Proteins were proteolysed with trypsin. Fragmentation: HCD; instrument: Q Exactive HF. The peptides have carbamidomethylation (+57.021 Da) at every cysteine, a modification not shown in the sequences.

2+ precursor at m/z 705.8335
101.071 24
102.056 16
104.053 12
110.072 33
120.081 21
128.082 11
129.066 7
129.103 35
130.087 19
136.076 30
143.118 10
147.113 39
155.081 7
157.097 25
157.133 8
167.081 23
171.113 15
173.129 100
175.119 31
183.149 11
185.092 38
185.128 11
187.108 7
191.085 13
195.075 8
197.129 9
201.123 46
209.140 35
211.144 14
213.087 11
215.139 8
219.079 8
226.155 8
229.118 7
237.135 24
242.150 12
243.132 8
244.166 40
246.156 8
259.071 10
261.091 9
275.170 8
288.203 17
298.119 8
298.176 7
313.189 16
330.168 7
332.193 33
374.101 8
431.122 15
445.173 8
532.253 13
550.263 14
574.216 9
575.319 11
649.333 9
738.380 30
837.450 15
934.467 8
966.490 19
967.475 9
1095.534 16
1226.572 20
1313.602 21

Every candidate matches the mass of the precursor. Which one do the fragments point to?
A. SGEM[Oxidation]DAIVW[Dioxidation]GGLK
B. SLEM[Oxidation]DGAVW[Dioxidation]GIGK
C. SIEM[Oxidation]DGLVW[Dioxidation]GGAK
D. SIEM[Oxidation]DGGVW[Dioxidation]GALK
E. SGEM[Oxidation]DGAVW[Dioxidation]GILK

Answer: C
b and y ions matched to peaks: 1 for A, 4 for B, 8 for C, 4 for D and 1 for E.

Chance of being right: 0.90
Assignments: 102.056 is Imm-E, 104.053 is Imm-M, 129.103 is y1-H2O, 130.087 is y1-NH3, 147.113 is y1, 173.129 is a2, 201.123 is b2, 275.170 is y3, 330.168 is b3, 332.193 is y4, 532.253 is y10-H2O(2+), 550.263 is y5, 574.216 is b5-H2O, 649.333 is y6, 934.467 is y9